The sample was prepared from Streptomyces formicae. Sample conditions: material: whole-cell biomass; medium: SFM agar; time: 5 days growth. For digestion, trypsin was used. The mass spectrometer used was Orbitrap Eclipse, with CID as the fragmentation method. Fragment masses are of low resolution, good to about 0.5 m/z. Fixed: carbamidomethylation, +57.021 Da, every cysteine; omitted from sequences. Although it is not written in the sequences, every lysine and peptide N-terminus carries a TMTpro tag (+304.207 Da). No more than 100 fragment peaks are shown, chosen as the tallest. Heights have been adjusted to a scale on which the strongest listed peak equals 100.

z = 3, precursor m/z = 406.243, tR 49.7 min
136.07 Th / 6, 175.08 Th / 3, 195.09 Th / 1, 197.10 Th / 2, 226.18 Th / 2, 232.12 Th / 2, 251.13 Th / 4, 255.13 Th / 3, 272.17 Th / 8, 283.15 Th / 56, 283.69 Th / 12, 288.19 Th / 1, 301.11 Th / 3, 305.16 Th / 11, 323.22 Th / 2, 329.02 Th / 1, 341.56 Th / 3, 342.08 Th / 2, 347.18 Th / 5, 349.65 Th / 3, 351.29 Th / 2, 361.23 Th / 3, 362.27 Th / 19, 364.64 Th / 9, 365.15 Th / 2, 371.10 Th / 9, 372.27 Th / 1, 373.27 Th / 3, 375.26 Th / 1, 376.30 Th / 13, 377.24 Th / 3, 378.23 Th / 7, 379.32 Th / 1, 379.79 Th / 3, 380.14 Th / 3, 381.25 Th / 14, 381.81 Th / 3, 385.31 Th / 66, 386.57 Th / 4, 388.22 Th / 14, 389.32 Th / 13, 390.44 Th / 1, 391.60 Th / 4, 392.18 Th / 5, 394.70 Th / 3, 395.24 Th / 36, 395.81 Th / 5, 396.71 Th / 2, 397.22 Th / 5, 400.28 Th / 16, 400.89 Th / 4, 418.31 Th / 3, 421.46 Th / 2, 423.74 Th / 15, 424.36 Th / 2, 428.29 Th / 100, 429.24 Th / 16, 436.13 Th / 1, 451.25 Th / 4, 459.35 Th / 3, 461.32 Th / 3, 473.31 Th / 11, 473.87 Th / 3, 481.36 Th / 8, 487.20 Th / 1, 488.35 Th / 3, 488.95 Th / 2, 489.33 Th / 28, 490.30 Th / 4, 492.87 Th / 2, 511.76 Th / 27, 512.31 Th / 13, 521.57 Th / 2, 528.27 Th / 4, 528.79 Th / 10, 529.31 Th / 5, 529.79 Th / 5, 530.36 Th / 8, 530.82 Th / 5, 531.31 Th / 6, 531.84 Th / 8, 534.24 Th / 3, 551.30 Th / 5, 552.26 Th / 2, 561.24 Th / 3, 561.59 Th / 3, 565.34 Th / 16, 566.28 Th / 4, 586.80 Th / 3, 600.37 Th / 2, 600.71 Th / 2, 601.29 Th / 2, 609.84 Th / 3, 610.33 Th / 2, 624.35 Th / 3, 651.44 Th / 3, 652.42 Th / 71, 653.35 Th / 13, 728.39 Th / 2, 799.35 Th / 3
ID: LAYHGVPR
Est. probability: 0.99
Modified residues: only the fixed ones | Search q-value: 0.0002 | Protein's organism: Streptomyces formicae | Neutral mass: 1215.707 Da | Order taken from the database: none
Ion assignments:
175.08	y1
272.17	y2
428.29	y4
565.34	y5
283.15	y5²⁺
728.39	y6
364.64	y6²⁺
799.35	y7
418.31	b1
489.33	b2
652.42	b3
395.24	b4²⁺
423.74	b5²⁺
473.31	b6²⁺
255.13	y2-NH3
461.32	a2
136.07	Imm-Y
429.24	y4 M+1
490.30	b2 M+1
566.28	y5 M+1
653.35	b3 M+1